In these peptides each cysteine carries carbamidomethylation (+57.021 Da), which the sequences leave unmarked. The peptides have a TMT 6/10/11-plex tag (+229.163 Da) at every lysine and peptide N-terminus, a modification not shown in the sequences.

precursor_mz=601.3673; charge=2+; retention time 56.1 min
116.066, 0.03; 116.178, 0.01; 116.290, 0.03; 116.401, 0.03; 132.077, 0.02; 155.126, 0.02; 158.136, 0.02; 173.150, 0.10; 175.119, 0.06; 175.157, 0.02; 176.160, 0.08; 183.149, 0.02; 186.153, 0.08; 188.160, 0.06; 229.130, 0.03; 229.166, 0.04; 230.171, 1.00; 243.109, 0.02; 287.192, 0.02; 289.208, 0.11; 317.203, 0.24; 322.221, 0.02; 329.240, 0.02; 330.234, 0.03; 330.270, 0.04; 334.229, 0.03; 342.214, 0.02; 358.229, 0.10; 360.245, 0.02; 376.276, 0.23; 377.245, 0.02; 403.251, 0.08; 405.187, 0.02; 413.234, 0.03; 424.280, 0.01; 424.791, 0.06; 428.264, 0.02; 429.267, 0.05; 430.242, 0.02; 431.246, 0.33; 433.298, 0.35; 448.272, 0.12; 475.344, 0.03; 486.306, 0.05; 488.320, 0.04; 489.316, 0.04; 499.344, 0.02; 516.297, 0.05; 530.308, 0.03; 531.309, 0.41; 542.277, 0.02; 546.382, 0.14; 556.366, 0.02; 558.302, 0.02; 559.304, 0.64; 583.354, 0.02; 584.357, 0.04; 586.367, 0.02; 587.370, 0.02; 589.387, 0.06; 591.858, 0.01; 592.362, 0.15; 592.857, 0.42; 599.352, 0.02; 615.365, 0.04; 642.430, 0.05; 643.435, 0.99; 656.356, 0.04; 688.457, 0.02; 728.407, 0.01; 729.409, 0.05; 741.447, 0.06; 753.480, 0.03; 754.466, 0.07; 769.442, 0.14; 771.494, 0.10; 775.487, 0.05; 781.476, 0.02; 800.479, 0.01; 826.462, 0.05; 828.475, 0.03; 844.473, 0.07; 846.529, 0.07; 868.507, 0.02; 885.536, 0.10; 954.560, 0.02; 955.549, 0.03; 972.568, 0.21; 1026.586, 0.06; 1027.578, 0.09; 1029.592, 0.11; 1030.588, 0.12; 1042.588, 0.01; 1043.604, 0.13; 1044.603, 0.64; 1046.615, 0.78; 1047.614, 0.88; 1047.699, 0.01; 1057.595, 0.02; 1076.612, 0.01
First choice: SNQPLGK, probability 0.99
Chemical formula: C47[13C]8H94N12[15N]2O15 | Calculated monoisotopic mass: 1200.7232 Da | Matched intensity: 52% | Bond coverage: 6 of 6 | Observed mass: 1200.720 Da | Stretches of unproven order: none
Annotation: 230.171: cleaved tag | 243.109: NQ internal | 289.208: a1 | 317.203: b1 | 322.221: y4^2 | 376.276: y1 | 403.251: a2 | 413.234: b2-H2O | 431.246: b2 | 433.298: y2 | 531.309: a3 | 542.277: b3-NH3 | 546.382: y3 | 559.304: b3 | 592.362: p-H2O^2 | 592.857: p-NH3^2 | 643.435: y4 | 656.356: b4 | 741.447: a5 | 754.466: y5-NH3 | 769.442: b5 | 771.494: y5 | 826.462: b6 | 868.507: y6-NH3 | 885.536: y6

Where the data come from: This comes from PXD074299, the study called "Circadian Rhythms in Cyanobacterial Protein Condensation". The biological material was derived from Synechococcus elongatus PCC 7942 = FACHB-805. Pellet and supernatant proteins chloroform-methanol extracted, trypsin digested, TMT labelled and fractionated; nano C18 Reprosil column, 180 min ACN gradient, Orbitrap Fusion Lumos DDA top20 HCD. Sample conditions: strain: PCC 7942; time: dusk; extract: soluble supernatant fraction. Proteolysis: trypsin. Acquisition details: instrument Orbitrap Fusion Lumos, fragmentation HCD.